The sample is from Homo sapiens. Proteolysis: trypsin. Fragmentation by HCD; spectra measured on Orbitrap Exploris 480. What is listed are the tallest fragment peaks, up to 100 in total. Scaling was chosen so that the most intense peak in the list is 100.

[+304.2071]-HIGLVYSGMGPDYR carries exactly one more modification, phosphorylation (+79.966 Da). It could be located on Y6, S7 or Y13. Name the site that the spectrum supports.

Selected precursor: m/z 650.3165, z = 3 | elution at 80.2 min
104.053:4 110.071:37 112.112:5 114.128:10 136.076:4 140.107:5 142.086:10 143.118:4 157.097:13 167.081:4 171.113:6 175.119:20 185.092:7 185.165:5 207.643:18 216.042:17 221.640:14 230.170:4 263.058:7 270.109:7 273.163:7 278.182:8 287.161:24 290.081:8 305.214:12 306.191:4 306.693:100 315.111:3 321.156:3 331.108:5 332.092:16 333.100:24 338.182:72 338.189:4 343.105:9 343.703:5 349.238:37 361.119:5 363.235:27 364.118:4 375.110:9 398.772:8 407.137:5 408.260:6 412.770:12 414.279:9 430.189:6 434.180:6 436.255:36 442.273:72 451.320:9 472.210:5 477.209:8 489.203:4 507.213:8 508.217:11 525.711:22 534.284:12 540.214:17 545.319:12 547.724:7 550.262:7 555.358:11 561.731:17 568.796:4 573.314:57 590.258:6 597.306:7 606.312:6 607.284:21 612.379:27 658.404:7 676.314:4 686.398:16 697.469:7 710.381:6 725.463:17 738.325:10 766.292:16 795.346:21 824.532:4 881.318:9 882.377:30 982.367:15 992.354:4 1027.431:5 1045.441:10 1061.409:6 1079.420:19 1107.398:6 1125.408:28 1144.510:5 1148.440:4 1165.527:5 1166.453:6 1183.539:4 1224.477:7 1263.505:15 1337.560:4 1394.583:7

[+304.2071]-HIGLVY[+79.9663]SGMGPDYR, modified at Y6. The ions b6^2+ at 534.284 and y8 at 882.377 fit Y6 and not S7. The modification must be on Y6, not on Y13, to fit y2 at 338.182, y7 at 795.346 and y8 at 882.377.

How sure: confident, 99%
Annotated peaks: 104.053 immonium M, 110.071 immonium H, 136.076 immonium Y, 143.118 internal-IG-28, 171.113 internal-IG, 175.119 y1, 216.042 immonium Y(ph), 221.640 b1^2+, 270.109 internal-GPD, 278.182 b2^2+, 305.214 whole tag, 306.693 b3^2+, 315.111 internal-VY[+79.9663]-28, 321.156 y2-17, 338.182 y2, 343.105 internal-VY[+79.9663], 363.235 b4^2+, 412.770 b5^2+, 414.279 a1, 442.273 b1, 534.284 b6^2+, 550.262 y4, 555.358 b2, 568.796 b7-18^2+, 590.258 y5-17, 597.306 b8-18^2+, 606.312 b8^2+, 607.284 y5, 612.379 b3, 697.469 a4, 725.463 b4, 738.325 y6, 795.346 y7, 824.532 b5, 882.377 y8, 1107.398 y9-18, 1125.408 y9, 1224.477 y10, 1337.560 y11, 1394.583 y12